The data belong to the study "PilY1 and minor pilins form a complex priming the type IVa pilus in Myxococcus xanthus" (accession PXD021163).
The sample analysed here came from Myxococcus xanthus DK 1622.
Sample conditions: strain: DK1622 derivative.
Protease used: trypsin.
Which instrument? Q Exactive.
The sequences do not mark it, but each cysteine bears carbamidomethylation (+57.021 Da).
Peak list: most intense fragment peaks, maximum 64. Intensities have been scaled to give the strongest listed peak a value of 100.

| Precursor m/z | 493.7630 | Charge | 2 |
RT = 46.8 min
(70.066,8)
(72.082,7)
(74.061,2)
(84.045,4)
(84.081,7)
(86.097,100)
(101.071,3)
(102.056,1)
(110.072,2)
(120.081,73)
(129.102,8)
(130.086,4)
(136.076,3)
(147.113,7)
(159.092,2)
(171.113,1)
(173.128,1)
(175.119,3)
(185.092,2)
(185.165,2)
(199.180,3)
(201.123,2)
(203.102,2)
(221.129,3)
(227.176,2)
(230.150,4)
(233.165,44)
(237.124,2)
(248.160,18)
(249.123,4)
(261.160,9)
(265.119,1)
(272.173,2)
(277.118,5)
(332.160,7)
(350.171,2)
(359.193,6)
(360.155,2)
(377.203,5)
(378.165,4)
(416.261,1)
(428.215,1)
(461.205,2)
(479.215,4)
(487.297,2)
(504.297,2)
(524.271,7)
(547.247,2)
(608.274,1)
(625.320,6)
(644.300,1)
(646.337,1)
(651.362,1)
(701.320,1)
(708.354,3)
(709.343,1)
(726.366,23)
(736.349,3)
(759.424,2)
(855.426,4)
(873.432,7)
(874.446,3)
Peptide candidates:
#1 LFTTFETK, firm
Modified residues: none; Mass error: -0.6 ppm; Protein: Methyltransferase (MXAN_2293, Q1DA09); Organism: Myxococcus xanthus; Neutral mass: 985.511 Da; Order taken from the database: none
Annotation: 74.061 [immonium T]; 84.045 [immonium E-H2O]; 84.081 [immonium K-NH3]; 86.097 [immonium L/I]; 102.056 [immonium E]; 120.081 [immonium F]; 129.102 [y1-H2O]; 130.086 [y1-NH3]; 147.113 [y1]; 185.092 [int. TT-H2O]; 203.102 [int. TT]; 221.129 [int. FT-CO]; 230.150 [y2-H2O]; 233.165 [a2]; 248.160 [y2]; 249.123 [int. FT]; 261.160 [b2]; 277.118 [int. FE]; 332.160 [int. FTT-H2O]; 350.171 [int. FTT]; 359.193 [y3-H2O]; 360.155 [int. TFE-H2O]; 377.203 [y3]; 378.165 [int. TFE]; 428.215 [y7-H2O++]; 479.215 [int. TTFE]; 524.271 [y4]; 625.320 [y5]; 708.354 [y6-H2O]; 709.343 [y6-NH3]; 726.366 [y6]; 855.426 [y7-H2O]; 873.432 [y7]